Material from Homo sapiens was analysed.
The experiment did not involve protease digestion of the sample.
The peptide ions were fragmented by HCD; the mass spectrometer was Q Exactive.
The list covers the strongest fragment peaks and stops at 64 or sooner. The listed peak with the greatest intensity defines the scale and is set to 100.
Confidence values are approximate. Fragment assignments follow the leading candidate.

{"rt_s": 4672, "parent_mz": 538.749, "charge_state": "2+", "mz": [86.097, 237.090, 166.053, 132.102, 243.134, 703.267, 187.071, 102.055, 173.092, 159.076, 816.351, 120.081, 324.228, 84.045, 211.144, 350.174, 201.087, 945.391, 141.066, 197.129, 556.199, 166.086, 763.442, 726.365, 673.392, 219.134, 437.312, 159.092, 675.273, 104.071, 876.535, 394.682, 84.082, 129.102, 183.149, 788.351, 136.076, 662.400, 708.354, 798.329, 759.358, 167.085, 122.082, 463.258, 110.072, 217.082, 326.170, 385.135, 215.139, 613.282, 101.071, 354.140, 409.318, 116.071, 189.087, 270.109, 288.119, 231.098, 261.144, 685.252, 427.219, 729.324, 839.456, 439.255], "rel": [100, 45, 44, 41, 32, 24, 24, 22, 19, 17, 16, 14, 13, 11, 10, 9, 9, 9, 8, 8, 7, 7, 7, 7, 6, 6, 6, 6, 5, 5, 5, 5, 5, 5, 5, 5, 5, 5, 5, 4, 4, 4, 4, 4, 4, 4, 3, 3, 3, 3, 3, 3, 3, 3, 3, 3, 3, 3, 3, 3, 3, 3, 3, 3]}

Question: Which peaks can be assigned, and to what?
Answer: E-H2O immonium = 84.045; L/I immonium = 86.097; E immonium = 102.055; H immonium = 110.072; F immonium = 120.081; y1 = 132.102; a2 = 189.087; b2 = 217.082; y2-H2O = 243.134; y2 = 261.144; b3 = 354.140; b5 = 556.199; a6 = 675.273; b6-H2O = 685.252; b6 = 703.267; a7 = 788.351; b7 = 816.351; b8 = 945.391

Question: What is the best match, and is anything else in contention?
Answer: SEHSDFLEL [0.99]
Likely co-fragmented peptide: GETDPLLIAM(+15.99), charge 2, m/z 538.27; its peaks: y1 = 166.053; b2 = 187.071; y2 = 237.090; b3 = 288.119; y3 = 350.174; y4 = 463.258; b6 = 613.282; y6 = 673.392; b7 = 726.365; b8 = 839.456